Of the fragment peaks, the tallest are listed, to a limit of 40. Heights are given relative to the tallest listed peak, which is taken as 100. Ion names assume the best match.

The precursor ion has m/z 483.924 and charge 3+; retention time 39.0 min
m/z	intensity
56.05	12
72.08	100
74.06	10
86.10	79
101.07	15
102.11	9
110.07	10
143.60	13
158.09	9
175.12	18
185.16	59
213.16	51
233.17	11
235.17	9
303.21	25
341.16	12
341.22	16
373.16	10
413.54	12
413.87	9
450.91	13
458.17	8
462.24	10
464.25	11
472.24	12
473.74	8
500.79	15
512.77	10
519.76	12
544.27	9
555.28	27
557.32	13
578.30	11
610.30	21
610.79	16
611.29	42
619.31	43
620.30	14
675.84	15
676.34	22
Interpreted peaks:
175.12  y1 +R
303.21  y2 +K
519.76  y8^2
555.28  y9^2 +A
619.31  y10^2 +Q
675.84  y11^2 +L
213.16  b2 +VL
341.22  b3 +Q
158.09  y1-17
143.60  y2-17^2
610.30  y10-18^2
610.79  y10-17^2
185.16  a2
72.08  imm V
86.10  imm L/I
101.07  imm Q
676.34  y11^2 isotope
Peptide matches: {"VLQAMQLM(ox)TDKR": "fair, 70%", "VLQAM(ox)QLMTDKR": "speculative, 25%"}
Source protein: CBS domain-containing protein CBSX3 (L484_022685, W9R5S5)

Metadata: Taxonomy: Morus alba. Sample details: material: suspension culture cells; extract: total protein, phenol extraction, tryptic digest. The digesting enzyme was trypsin. Fragment spectra were generated by CID and measured on 6550 iFunnel Q-TOF LC/MS.